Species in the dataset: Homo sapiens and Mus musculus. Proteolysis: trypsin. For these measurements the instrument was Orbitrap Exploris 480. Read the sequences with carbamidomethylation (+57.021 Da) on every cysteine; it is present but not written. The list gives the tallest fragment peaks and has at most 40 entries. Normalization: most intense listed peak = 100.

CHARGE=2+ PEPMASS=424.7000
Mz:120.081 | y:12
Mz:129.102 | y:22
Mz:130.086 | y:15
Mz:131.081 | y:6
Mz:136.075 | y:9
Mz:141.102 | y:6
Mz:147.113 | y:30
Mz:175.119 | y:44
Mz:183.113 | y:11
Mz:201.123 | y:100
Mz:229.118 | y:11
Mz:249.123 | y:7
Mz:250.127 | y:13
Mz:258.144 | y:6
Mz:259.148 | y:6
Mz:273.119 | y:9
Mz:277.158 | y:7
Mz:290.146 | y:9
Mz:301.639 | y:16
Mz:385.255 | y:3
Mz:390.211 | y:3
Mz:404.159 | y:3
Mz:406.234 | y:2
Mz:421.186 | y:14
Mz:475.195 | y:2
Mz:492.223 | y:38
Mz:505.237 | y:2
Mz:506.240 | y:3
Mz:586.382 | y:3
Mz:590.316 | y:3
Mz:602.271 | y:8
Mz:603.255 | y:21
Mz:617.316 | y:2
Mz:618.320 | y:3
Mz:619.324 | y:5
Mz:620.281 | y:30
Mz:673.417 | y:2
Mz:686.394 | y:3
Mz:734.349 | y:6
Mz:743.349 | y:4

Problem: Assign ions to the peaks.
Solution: 175.119 (y1 +R), 290.146 (y2 +D), 421.186 (y3 +M), 492.223 (y4 +A), 620.281 (y5 +Q), 229.118 (b2 +DL), 273.119 (y2-NH3), 404.159 (y3-NH3), 475.195 (y4-NH3), 602.271 (y5-H2O), 603.255 (y5-NH3), 301.639 (y5-H2O++), 201.123 (a2)

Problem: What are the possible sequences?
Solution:
1) DLQAMDR, 0.99

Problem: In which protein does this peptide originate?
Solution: TATA-binding protein-associated factor 172 (BTAF1, O14981, Homo sapiens), residues 1733 to 1739; it is shared, with other genes numbering 5.

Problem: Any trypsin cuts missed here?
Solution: The peptide contains none.